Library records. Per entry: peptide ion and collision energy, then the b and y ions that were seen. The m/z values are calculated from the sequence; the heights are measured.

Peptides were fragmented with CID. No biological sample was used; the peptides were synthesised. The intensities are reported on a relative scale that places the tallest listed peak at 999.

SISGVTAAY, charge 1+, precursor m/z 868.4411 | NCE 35
253.118	22	y2
288.155	4	b3
324.155	11	y3
345.177	36	b4
425.203	176	y4
444.245	111	b5
524.271	12	y5
545.293	151	b6
581.293	147	y6
616.330	470	b7
668.325	298	y7
687.367	999	b8
781.409	8	y8

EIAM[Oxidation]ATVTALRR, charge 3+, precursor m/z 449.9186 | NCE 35
166.114	1	y2²⁺
175.119	16	y1
222.656	3	y3²⁺
243.134	9	b2
258.174	5	y4²⁺
308.698	17	y5²⁺
314.171	3	b3
331.220	1	y2
358.232	31	y6²⁺
408.756	83	y7²⁺
444.275	999	y8²⁺
444.304	999	y3
461.206	3	b4
515.341	10	y4
517.792	148	y9²⁺
532.244	15	b5
553.311	135	y10²⁺
587.318	8	b11²⁺
609.853	4	y11²⁺
616.389	7	y5
633.291	2	b6
715.457	4	y6
732.360	1	b7
816.505	1	y7
1017.529	1	b10

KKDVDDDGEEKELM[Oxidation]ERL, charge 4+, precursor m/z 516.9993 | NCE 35
196.111	3	b5³⁺
209.126	2	y3²⁺
236.150	5	b4²⁺
257.197	10	b2
272.796	1	b7³⁺
282.644	18	y4²⁺
288.203	36	y2
293.663	50	b5²⁺
312.172	4	y7³⁺
334.817	9	b9³⁺
339.186	28	y5²⁺
351.177	118	b6²⁺
355.187	19	y8³⁺
372.224	29	b3
398.201	7	y9³⁺
403.707	15	y6²⁺
408.690	119	b7²⁺
417.208	158	y10³⁺
417.246	158	y3
420.530	12	b11³⁺
437.201	33	b8²⁺
455.550	62	y11³⁺
463.544	29	b12³⁺
467.755	123	y7²⁺
471.293	31	b4
493.893	39	y12³⁺
501.239	291	b13³⁺
501.722	291	b9²⁺
532.235	283	y13³⁺
532.276	283	y8²⁺
550.251	10	b14³⁺
564.281	107	y4
565.258	64	y14³⁺
566.244	54	b10²⁺
586.320	67	b5
593.265	75	b15³⁺
596.798	189	y9²⁺
603.600	7	y15³⁺
625.308	999	y10²⁺
630.291	20	b11²⁺
645.298	38	b16³⁺
646.298	123	y16³⁺
677.365	79	y5
682.822	266	y11²⁺
694.812	18	b12²⁺
701.346	40	b6
740.335	282	y12²⁺
751.354	13	b13²⁺
797.849	37	y13²⁺
806.408	44	y6
816.373	28	b7
824.872	2	b14²⁺
847.383	3	y14²⁺
873.395	10	b8
889.393	1	b15²⁺
934.503	5	y7
967.444	4	b16²⁺
1002.437	2	b9
1063.545	2	y8
1131.480	3	b10

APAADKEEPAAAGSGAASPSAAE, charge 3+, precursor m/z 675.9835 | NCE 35
219.098	34	y2
240.134	7	b3
290.135	8	y3
311.171	5	b4
342.172	3	b7²⁺
377.167	4	y4
406.693	9	b8²⁺
426.198	7	b5
455.219	3	b9²⁺
474.219	165	y5
526.256	37	b11²⁺
554.293	3	b6
561.251	197	y6
561.775	197	b12²⁺
590.286	33	b13²⁺
632.289	45	y7
633.802	65	b14²⁺
662.312	15	b15²⁺
683.336	4	b7
697.831	61	b16²⁺
703.326	14	y8
733.350	294	b17²⁺
760.347	32	y9
776.866	461	b18²⁺
800.876	4	y18²⁺
812.378	18	b8
825.392	16	b19²⁺
847.379	15	y10
868.908	99	b20²⁺
893.908	12	y20²⁺
904.401	646	y11
904.427	646	b21²⁺
909.431	8	b9
929.427	3	y21²⁺
939.945	999	b22²⁺
975.438	17	y12
980.468	8	b10
1046.475	5	y13
1051.505	11	b11
1117.512	1	y14
1122.543	5	b12
1179.564	1	b13
1214.565	4	y15
1266.596	1	b14
1323.618	1	b15
1394.655	2	b16
1465.692	1	b17
1552.724	1	b18

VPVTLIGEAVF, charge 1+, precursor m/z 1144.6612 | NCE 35
336.192	1	y3
397.245	7	b4
465.234	5	y4
510.329	35	b5
522.256	5	y5
623.413	131	b6
635.340	24	y6
680.434	36	b7
748.424	13	y7
809.477	162	b8
849.472	14	y8
880.514	887	b9
948.540	1	y9
979.582	999	b10
1045.593	3	y10

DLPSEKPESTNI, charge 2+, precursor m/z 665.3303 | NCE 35
229.118	14	b2
246.145	20	y2
326.171	4	b3
335.674	1	b6²⁺
347.193	7	y3
384.200	1	b7²⁺
413.203	6	b4
434.225	11	y4
448.722	1	b8²⁺
459.232	13	y8²⁺
492.238	1	b9²⁺
542.246	72	b5
542.761	72	b10²⁺
551.275	999	y10²⁺
563.267	2	y5
599.783	46	b11²⁺
607.817	12	y11²⁺
670.341	7	b6
767.393	2	b7
788.415	45	y7
896.436	20	b8
917.457	13	y8
983.468	15	b9
1004.490	18	y9
1084.516	46	b10
1101.542	63	y10
1198.559	6	b11
1214.626	1	y11